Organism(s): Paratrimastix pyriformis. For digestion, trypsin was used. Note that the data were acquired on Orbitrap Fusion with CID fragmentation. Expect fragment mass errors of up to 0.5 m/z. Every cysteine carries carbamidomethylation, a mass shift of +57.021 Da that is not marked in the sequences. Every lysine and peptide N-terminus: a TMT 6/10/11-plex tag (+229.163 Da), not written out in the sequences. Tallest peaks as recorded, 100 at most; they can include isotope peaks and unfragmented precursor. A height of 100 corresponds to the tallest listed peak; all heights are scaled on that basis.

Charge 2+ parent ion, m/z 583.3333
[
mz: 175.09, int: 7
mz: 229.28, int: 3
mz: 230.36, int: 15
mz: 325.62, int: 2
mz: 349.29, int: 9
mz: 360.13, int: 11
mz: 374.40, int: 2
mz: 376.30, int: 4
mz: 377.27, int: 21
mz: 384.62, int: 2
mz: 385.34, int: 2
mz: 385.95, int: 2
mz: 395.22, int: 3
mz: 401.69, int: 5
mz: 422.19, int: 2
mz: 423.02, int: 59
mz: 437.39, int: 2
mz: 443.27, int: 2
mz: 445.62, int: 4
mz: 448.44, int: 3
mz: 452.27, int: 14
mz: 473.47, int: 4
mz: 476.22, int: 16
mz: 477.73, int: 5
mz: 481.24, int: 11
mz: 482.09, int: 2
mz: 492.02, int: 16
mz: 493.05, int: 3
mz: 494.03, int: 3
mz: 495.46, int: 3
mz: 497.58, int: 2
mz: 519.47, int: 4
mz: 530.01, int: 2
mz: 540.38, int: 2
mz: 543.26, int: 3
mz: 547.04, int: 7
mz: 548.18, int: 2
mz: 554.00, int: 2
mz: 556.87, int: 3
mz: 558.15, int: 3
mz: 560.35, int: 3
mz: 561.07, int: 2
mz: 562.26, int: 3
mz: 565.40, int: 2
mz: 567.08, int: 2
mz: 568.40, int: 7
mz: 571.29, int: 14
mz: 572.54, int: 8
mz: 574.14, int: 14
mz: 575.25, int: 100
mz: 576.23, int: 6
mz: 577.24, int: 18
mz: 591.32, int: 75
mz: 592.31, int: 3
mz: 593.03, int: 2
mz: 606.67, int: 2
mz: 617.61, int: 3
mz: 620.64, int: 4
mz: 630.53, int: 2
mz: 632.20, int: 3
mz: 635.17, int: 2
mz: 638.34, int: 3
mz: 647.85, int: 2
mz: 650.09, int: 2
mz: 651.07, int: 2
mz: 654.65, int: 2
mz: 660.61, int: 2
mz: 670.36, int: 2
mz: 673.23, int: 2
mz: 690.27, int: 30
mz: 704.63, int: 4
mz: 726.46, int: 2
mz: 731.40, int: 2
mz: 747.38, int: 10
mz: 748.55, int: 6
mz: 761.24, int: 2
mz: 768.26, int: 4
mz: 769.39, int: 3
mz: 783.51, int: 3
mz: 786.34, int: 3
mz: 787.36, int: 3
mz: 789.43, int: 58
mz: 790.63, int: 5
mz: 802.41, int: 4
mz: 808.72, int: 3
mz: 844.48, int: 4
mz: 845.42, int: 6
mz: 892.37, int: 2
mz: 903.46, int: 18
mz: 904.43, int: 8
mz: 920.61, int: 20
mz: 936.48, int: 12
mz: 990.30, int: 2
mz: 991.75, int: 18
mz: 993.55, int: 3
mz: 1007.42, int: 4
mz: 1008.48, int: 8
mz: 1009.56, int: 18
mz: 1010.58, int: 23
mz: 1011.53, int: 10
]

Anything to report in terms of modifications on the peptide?
No reportable modification.

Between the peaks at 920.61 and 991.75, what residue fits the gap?
Gap 71.14: alanine (A), residue mass 71.04.

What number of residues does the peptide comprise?
Residue count: 8.

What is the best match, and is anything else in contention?
FVDVVMAR - 99%

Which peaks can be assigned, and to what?
y(5) (575.25), b(3) (591.32), y(7) (789.43), y(6) or b(4) (690.27), y(3) or b(1) (377.27), b(6) (920.61), b(7) (991.75), y(4) or b(2) (476.22), y(3)-NH3 (360.13), a(1) (349.29), y(1) (175.09), y(5) iso1 (576.23), b(3) iso1 (592.31)